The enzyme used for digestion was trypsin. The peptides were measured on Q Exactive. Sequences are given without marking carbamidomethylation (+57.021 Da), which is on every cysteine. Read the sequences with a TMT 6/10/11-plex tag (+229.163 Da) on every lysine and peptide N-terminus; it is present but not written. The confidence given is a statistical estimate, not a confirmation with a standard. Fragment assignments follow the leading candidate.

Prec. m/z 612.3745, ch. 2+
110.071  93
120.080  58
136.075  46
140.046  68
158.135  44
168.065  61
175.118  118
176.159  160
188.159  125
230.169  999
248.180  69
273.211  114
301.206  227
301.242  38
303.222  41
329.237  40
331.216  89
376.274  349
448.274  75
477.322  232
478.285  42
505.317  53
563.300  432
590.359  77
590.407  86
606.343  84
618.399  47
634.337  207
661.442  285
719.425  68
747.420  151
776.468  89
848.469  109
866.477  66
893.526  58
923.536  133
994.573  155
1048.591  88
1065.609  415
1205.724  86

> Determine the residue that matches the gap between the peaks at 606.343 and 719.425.
It works out to 113.082, which fits leucine or isoleucine (L/I) (residue mass 113.084).

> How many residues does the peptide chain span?
It contains 7 residues.

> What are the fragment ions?
mz,ion
376.27,y1 +K
505.32,y2 +E
618.40,y3 +L
893.53,y6 +FAG
331.22,b1 +T
478.29,b2 +F
606.34,b4 +AG
719.43,b5 +L
848.47,b6 +E
303.22,a1
120.08,F immonium
230.17,cleaved tag

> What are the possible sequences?
TFAGLEK
Conf.: secure, 98%

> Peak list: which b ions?
b1, b2, b4, b5 and b6.

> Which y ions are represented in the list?
y1, y2, y3 and y6.

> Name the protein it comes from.
DUF7789 domain-containing protein (NEMVEDRAFT_v1g236767, A7RYY2), residues 38 to 44.

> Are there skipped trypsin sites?
Zero missed sites.